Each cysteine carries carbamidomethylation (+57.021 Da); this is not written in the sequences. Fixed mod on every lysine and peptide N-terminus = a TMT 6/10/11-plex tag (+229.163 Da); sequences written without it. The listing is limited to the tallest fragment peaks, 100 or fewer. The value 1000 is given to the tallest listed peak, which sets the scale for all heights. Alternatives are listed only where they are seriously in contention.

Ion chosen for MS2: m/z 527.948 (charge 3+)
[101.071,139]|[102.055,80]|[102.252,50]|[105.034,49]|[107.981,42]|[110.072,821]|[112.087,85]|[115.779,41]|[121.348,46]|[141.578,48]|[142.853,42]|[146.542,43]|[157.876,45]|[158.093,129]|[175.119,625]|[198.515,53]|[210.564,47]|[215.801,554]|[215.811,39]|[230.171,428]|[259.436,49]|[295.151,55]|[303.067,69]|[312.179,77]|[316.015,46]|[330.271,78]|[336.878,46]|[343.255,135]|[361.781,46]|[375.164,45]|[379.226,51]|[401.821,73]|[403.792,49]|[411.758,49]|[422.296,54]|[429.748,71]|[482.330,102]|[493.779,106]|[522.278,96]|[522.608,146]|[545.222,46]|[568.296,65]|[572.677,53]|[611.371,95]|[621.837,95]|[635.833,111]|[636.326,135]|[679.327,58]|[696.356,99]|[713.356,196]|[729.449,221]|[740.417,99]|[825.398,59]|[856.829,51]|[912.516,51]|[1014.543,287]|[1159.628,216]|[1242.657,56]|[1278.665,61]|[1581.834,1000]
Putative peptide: LREEEQQQHR
ID confidence: 0.99
Close rivals: -
PTMs: only the fixed ones | Elemental formula: C62[13C]4H109N22[15N]O22 | Bond coverage: 6 of 9 | Protein: Inner nuclear membrane protein Man1 (LEMD3, Q9Y2U8) | Location: 46-55 | Protein's organism: Homo sapiens | Precursor neutral mass: 1580.822 Da
Assignments: 101.07 (Imm-Q) | 102.06 (Imm-E) | 110.07 (Imm-H) | 112.09 (Imm-R-NH3) | 158.09 (y(1)-NH3) | 175.12 (y(1)) | 230.17 (tag ion) | 295.15 (y(2)-NH3) | 312.18 (y(2)) | 343.26 (b(1)) | 379.23 (b(4)++) | 482.33 (b(2)-NH3) | 522.28 (precursor-NH3+++) | 522.61 (precursor-NH3+++ 13C) | 568.30 (y(4)) | 611.37 (b(3)-NH3) | 635.83 (b(8)++) | 679.33 (y(5)-NH3) | 696.36 (y(5)) | 740.42 (b(4)-NH3) | 825.40 (y(6)) | 1014.54 (b(6)) | 1581.83 (precursor)

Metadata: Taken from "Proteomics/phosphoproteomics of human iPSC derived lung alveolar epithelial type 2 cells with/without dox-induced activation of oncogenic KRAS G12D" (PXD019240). Sample species: Homo sapiens. Tryptic digestion, TMT 10-plex labelling of eight samples, pooling, basic reversed-phase HPLC into 12 fractions; each fraction analysed directly for proteome and after phosphopeptide enrichment; HCD on Q Exactive HF-X; MaxQuant/Andromeda peak lists. Recorded for this sample: strain: iPSC line with NKX2-1 GFP and SFTPC tdTomato reporters; material: iPSC-derived alveolar epithelial type 2 cells; genotype: doxycycline-inducible KRAS G12D in AAVS1; extract: whole proteome; tmt mix: doxycycline vs vehicle. Proteolysis: trypsin. The experiment used Q Exactive HF-X as its mass spectrometer. Multiply charged fragments may be listed at their singly charged m/z, since the data were charge-deconvoluted.